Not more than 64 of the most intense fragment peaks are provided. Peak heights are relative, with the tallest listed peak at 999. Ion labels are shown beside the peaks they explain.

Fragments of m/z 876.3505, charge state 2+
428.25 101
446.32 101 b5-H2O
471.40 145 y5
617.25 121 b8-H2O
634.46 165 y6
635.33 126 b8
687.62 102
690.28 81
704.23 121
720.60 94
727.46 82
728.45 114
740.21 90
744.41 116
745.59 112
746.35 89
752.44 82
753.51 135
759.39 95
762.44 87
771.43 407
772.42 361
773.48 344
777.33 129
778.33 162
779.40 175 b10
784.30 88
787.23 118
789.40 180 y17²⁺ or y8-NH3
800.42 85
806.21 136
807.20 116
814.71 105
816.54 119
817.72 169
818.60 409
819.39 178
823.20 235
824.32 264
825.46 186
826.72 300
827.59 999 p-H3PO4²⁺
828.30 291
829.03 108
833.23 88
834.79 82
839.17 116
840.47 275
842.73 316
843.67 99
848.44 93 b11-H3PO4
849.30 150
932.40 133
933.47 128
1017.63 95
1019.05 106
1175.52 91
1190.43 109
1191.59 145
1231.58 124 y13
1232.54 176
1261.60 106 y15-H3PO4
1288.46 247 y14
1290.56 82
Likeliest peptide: SSSMAGGGSGS(+79.97)GDYGGPIK (0.80); alternatively SSSMAGGGS(+79.97)GSGDYGGPIK (0.20)
Same sequence; the site is what is uncertain.
Observed mass: 1750.686 Da

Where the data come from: Sample origin: Arabidopsis thaliana. The study estimates how many phosphopeptides tandem mass spectrometry can identify. Phosphopeptides isolated from Arabidopsis cell extracts were dephosphorylated and rephosphorylated in vitro by one of three purified kinases (CK2, MAPK6, SnRK2.6) with 16O4- or 18O4-ATP. Labelled pairs were compared with MS/MS identifications. The proteins had been digested by trypsin. Instrument for these spectra: LTQ Orbitrap Velos. MS2 resolution: low (0.5 m/z tolerance).